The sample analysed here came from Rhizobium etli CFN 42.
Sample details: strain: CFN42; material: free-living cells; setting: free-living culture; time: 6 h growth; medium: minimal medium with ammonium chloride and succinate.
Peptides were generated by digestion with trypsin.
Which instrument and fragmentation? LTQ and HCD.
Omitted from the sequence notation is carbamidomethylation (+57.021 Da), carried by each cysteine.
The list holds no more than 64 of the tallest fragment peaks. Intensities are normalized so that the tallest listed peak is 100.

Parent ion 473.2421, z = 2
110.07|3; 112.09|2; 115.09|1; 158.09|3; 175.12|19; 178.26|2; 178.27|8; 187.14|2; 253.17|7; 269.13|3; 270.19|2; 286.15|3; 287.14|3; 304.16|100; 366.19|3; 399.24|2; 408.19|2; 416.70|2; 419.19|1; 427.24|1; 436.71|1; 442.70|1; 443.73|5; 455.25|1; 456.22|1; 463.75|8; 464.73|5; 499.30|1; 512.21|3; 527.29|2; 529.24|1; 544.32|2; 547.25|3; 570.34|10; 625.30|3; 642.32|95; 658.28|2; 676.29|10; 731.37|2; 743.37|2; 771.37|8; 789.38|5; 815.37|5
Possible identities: {"IREQDER": "99%"}
Calculated mass: 944.4676 Da
Error: +2.2 ppm
Backbone bonds with an ion: 6 of 6
Protein's organism: Rhizobium etli
Fragment ions:
mz,ion
112.09,imm. R-NH3
158.09,y1-NH3
175.12,y1
253.17,b2-NH3
270.19,b2
286.15,y2-H2O
287.14,y2-NH3
304.16,y2
399.24,b3
408.19,y6-NH3 2+
416.70,y6 2+
419.19,y3
464.73,precursor-NH3 2+
499.30,a4
527.29,b4
529.24,y4-H2O
547.25,y4
625.30,b5-NH3
642.32,b5
658.28,y5-H2O
676.29,y5
743.37,a6
771.37,b6
815.37,y6-NH3